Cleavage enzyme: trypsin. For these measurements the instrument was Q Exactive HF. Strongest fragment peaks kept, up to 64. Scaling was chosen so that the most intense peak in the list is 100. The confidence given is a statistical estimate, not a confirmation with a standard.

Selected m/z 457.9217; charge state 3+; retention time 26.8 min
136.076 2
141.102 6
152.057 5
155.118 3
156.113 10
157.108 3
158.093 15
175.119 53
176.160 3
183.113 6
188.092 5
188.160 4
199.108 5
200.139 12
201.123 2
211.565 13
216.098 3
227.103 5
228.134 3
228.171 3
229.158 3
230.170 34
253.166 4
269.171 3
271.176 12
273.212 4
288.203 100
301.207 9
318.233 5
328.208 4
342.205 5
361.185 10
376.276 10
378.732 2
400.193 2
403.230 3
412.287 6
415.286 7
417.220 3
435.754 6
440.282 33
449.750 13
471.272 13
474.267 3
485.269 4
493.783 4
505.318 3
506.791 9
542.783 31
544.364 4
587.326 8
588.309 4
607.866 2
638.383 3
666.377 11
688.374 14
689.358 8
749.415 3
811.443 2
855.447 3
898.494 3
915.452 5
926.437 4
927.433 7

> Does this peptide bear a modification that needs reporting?
Yes. Mods: a TMT 6/10/11-plex tag on the N-terminus.

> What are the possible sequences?
(+229.16)-ARPETNADLR - confident

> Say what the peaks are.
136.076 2 n/a
141.102 6 n/a
152.057 5 n/a
155.118 3 n/a
156.113 10 n/a
157.108 3 y1-H2O
158.093 15 y1-NH3
175.119 53 y1
176.160 3 n/a
183.113 6 n/a
188.092 5 n/a
188.160 4 n/a
199.108 5 int PE-CO
200.139 12 n/a
201.123 2 n/a
211.565 13 n/a
216.098 3 int TN
227.103 5 int PE
228.134 3 n/a
228.171 3 n/a
229.158 3 b2^2
230.170 34 tag ion
253.166 4 n/a
269.171 3 b3-NH3^2
271.176 12 y2-NH3
273.212 4 a1
288.203 100 y2
301.207 9 b1
318.233 5 n/a
328.208 4 n/a
342.205 5 b4^2
361.185 10 n/a
376.276 10 n/a
378.732 2 n/a
400.193 2 n/a
403.230 3 y3
412.287 6 n/a
415.286 7 n/a
417.220 3 n/a
435.754 6 n/a
440.282 33 b2-NH3
449.750 13 b6^2
471.272 13 n/a
474.267 3 y4
485.269 4 b7^2
493.783 4 n/a
505.318 3 n/a
506.791 9 n/a
542.783 31 b8^2
544.364 4 n/a
587.326 8 n/a
588.309 4 y5
607.866 2 n/a
638.383 3 n/a
666.377 11 b4-NH3
688.374 14 n/a
689.358 8 y6
749.415 3 n/a
811.443 2 n/a
855.447 3 n/a
898.494 3 b6
915.452 5 y8
926.437 4 n/a
927.433 7 n/a

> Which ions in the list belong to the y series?
y1, y2, y3, y4, y5, y6 and y8.

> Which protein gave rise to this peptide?
Nectin-2 (Nectin2, P32507), residues 103 to 112.